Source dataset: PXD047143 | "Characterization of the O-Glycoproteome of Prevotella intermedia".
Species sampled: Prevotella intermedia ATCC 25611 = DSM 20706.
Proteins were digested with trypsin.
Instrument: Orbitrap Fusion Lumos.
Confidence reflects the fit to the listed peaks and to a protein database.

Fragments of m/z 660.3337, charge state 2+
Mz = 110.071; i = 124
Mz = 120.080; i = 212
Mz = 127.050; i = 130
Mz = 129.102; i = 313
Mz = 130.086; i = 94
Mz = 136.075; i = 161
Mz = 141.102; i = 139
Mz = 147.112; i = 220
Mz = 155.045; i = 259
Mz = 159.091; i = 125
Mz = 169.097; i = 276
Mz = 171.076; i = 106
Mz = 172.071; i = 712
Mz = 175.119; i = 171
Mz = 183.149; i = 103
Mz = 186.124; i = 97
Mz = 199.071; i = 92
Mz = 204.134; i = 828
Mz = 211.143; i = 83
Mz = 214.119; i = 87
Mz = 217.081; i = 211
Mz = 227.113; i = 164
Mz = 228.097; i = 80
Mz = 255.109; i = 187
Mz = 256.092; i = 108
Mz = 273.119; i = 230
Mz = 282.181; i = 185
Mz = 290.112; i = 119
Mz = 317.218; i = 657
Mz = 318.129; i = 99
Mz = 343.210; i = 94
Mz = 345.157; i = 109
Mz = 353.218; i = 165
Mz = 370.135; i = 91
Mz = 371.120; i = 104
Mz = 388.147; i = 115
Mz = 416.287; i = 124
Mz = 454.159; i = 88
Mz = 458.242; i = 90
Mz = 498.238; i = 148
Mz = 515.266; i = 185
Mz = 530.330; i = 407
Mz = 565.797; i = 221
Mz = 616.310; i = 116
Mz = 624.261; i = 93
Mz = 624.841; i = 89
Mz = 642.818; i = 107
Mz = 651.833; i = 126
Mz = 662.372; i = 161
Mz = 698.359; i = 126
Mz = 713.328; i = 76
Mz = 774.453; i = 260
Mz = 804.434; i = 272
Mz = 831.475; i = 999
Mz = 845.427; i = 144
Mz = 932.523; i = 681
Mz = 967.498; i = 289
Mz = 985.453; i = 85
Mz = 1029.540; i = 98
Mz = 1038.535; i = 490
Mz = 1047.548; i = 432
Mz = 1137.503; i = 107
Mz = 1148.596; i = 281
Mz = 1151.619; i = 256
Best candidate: GNTDTGLMNVLGK, near certain
Chemical formula: C54H94N16O20S | Precursor mass error: -1.7 ppm | Share of listed intensity explained: 60% | Bonds covered: 10 of 12 | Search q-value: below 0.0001 | Precursor neutral mass: 1318.653 Da
Peaks accounted for: y(1) = 147.112 | y(2) = 204.134 | y(3) = 317.218 | y(4) = 416.287 | y(5) = 530.330 | y(7) = 774.453 | y(8) = 831.475 | y(9) = 932.523 | y(10) = 1047.548 | y(11) = 1148.596 | b(2) = 172.071 | b(3) = 273.119 | b(4) = 388.147 | y(1)-H2O = 129.102 | y(1)-NH3 = 130.086 | y(2)-H2O = 186.124 | y(10)-H2O = 1029.540 | y(11)-H2O^2 = 565.797 | b(2)-NH3 = 155.045 | b(3)-H2O = 255.109 | b(3)-NH3 = 256.092 | b(4)-H2O = 370.135 | b(4)-NH3 = 371.120 | internal-TD-H2O = 199.071 | internal-NV = 214.119 | internal-TD = 217.081 | internal-TDT = 318.129 | internal-MNV = 345.157 | internal-LMNV = 458.242